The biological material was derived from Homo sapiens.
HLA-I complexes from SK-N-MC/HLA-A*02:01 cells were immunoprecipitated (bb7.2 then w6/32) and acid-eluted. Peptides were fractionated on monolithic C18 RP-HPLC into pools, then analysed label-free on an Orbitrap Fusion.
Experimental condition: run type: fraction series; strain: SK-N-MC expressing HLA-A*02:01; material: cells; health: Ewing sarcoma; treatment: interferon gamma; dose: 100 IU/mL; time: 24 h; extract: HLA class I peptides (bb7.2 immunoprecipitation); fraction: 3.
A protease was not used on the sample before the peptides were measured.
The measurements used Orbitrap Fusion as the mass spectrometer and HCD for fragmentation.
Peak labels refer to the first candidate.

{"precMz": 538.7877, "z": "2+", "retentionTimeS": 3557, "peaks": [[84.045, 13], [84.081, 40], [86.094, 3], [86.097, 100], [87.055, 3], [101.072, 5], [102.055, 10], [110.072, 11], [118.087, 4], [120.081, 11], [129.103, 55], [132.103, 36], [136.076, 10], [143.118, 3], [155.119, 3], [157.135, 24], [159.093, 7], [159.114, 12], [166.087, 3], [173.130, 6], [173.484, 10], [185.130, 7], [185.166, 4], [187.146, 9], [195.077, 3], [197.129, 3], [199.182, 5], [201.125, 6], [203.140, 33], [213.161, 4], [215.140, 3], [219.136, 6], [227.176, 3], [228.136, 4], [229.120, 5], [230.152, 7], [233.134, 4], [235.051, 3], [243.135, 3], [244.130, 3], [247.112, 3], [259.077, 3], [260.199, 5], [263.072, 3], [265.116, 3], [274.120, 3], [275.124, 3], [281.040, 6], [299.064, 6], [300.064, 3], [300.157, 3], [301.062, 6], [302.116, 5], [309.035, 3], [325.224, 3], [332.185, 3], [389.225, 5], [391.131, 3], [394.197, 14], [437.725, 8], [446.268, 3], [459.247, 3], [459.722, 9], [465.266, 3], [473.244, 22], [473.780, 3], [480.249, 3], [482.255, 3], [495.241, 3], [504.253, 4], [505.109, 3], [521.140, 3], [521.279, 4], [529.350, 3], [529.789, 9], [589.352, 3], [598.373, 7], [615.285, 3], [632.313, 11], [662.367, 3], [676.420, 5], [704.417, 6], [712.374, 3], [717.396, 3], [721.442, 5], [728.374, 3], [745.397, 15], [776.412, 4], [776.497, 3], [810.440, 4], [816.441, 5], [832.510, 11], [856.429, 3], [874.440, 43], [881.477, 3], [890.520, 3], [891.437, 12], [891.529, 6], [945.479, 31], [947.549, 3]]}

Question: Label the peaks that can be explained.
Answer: y1 +L at 132.103, y2 +A at 203.140, y3 +E at 332.185, b3 +KLM(+15.99) at 389.225, b4 +D at 504.253, b5 +Q at 632.313, b6 +L at 745.397, b7 +E at 874.440, b7(2+) at 437.725, b8 +A at 945.479, b8(2+) at 473.244, y2-18 at 185.130, b3-64 at 325.224, b5-17 at 615.285, b6-17 at 728.374, b7-64 at 810.440, b7-18 at 856.429, b8-64 at 881.477, precursor-18(2+) at 529.789, int(M(+15.99)DQ) at 391.131, immonium E-18 at 84.045, immonium K-17 at 84.081, immonium L/I at 86.097, immonium Q at 101.072, immonium E at 102.055

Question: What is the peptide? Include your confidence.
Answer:
- KLM(+15.99)DQLEAL - 99%

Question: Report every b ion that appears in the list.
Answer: b3, b4, b5, b6, b7 and b8.

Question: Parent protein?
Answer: Vacuolar protein sorting-associated protein VTA1 homolog (VTA1, Q9NP79), residues 62 to 70.

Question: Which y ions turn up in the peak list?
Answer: y1, y2 and y3.